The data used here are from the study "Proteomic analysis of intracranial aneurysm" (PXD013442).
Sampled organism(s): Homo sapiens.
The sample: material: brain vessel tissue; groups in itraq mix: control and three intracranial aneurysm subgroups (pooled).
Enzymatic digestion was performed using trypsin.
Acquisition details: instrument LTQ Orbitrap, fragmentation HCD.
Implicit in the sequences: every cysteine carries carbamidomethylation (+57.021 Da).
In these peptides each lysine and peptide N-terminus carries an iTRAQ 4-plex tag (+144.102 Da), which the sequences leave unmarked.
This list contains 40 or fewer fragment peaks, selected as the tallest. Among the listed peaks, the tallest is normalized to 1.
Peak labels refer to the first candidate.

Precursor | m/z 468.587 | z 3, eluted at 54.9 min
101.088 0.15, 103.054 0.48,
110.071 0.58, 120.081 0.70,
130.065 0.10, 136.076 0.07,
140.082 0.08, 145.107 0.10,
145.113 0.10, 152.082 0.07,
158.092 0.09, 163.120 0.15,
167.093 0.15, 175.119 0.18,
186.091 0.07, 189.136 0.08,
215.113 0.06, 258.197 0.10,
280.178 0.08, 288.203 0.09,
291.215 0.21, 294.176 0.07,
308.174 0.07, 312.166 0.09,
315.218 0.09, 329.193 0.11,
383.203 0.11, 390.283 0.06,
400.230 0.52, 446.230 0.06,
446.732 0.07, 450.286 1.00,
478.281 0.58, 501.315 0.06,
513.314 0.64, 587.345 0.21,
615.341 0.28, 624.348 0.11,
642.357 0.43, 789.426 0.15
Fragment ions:
175.12: y1 +R
329.19: y3 +GP
400.23: y4 +A
513.31: y5 +L
642.36: y6 +E
789.43: y7 +F
258.20: b1 +L
315.22: b2 +G
478.28: b3 +Y
615.34: b4 +H
308.17: b4++
446.23: b6++ +FE
158.09: y1-NH3
312.17: y3-NH3
383.20: y4-NH3
624.35: y6-H2O
450.29: a3
587.35: a4
110.07: imm. H
120.08: imm. F
136.08: imm. Y
Likeliest peptide: LGYHFELAGPR, 99%
Molecular formula: C63[13C]3H98N17[15N]O16 | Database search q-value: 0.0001 | From protein: Leiomodin-1 (LMOD1, P29536) | Residues: 450-460 | Measured neutral mass: 1402.739 Da